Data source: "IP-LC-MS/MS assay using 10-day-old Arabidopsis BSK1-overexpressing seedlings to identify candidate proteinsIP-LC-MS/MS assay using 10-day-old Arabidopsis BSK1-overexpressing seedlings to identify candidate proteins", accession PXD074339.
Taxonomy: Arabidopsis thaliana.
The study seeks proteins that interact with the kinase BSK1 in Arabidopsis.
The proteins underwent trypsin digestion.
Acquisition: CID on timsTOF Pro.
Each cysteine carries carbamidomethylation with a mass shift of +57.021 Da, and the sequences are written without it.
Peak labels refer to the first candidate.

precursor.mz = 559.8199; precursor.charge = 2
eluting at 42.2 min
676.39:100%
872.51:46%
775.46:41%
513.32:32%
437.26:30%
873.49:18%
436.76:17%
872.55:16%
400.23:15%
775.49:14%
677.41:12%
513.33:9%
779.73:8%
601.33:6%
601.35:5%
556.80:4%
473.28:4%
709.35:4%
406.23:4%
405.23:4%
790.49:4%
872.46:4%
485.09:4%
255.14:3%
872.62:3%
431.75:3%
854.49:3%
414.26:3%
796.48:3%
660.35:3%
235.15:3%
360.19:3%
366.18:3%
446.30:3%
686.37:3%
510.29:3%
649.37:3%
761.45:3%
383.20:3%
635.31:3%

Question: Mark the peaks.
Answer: 400.23 = y3 | 513.32 = y4 | 676.39 = y5 | 775.46 = y6 | 872.51 = y7 | 436.76 = y7++ | 510.29 = y8++ | 473.28 = internal PVYL

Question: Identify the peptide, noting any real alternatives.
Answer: VFPVYLQPR
Est. probability: 99%

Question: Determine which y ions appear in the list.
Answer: y3, y4, y5, y6, y7 and y8.

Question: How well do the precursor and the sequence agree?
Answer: That is an error of -2.8 ppm, since the calculated m/z is 559.8215.